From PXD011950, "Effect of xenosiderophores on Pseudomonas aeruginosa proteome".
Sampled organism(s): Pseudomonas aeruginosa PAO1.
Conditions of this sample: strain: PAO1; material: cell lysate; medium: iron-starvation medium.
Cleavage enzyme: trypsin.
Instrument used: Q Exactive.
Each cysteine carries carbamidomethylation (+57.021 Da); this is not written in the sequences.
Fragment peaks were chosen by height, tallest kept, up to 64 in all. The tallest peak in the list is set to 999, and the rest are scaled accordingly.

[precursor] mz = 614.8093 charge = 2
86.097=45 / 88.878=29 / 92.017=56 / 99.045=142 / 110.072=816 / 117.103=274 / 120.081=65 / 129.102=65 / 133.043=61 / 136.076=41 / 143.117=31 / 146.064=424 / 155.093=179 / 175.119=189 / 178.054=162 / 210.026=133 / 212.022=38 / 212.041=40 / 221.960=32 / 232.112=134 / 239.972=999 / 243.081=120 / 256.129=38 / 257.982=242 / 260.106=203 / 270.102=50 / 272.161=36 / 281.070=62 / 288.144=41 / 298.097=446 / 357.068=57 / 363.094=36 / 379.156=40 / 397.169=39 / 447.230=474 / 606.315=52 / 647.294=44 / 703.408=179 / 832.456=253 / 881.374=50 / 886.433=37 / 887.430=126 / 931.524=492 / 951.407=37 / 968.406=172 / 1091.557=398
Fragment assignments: 110.072 (imm(H)); 931.524 (y8); 298.097 (b2); 1091.557 (y9); 832.456 (y7); 175.119 (y1); 703.408 (y6); 133.043 (imm(C(cam))); 270.102 (a2); 86.097 (imm(L/I)); 379.156 (b3-H2O); 397.169 (b3)
Best hit: HCVETVNTIR (confidence 99%)
Theoretical neutral mass: 1227.6030 Da
Intensity explained: 39%
Bonds covered: 5 of 9
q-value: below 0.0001
Taxon: Pseudomonas aeruginosa
Order not shown by the fragments: T5-I9